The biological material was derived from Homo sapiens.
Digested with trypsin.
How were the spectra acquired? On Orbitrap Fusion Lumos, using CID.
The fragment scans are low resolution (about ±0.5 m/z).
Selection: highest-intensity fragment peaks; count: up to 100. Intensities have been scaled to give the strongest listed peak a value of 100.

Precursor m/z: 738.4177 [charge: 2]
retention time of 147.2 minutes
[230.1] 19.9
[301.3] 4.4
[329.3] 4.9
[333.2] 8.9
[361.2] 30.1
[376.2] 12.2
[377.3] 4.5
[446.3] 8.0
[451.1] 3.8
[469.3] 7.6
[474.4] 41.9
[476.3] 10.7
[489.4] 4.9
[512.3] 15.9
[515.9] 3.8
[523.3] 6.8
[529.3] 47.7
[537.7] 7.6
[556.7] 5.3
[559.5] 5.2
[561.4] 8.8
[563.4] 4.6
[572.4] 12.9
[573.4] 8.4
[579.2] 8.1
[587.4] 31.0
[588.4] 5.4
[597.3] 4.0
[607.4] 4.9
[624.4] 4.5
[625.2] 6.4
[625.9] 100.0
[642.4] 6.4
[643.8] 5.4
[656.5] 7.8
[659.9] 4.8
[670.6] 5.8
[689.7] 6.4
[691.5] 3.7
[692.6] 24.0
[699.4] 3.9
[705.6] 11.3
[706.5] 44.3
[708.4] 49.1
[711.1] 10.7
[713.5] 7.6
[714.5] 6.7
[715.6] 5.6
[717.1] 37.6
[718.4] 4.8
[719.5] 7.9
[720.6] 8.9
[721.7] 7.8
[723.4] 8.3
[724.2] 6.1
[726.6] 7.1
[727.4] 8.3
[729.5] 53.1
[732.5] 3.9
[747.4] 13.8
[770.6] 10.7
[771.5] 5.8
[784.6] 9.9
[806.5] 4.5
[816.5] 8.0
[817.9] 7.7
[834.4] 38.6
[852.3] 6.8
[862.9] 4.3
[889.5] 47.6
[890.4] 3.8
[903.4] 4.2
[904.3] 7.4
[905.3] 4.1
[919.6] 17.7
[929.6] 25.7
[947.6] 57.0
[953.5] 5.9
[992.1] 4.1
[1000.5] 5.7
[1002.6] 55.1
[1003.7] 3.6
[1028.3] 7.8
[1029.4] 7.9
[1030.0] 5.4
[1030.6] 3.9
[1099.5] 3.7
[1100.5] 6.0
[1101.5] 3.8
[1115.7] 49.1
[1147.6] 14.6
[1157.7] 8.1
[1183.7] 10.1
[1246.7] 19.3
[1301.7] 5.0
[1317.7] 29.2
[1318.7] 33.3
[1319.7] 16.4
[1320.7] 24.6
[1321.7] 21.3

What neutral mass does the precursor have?
1474.821 Da [(m/z − 1.00728) × 2].

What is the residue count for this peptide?
The peptide has 11 residues.

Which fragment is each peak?
529.3 is y5 | 642.4 is y6 | 889.5 is y8 | 1002.6 is y9 | 1115.7 is y10 | 361.2 is b1 | 474.4 is b2 | 587.4 is b3 | 747.4 is b4 | 834.4 is b5 | 947.6 is b6 | 1157.7 is b8 | 1301.7 is b10 | 512.3 is y5-NH3 | 624.4 is y6-H2O | 816.5 is b5-H2O | 929.6 is b6-H2O | 333.2 is a1 | 446.3 is a2 | 559.5 is a3 | 719.5 is a4 | 806.5 is a5 | 919.6 is a6 | 588.4 is b3 13C | 890.4 is y8 13C | 1003.7 is y9 13C

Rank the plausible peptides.
1) (tmt)-MLLC(cam)SIPLSGR: very strong

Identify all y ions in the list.
y5, y6, y8, y9 and y10.

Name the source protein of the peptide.
Protein virilizer homolog (VIRMA, Q69YN4), residues 1042 to 1052.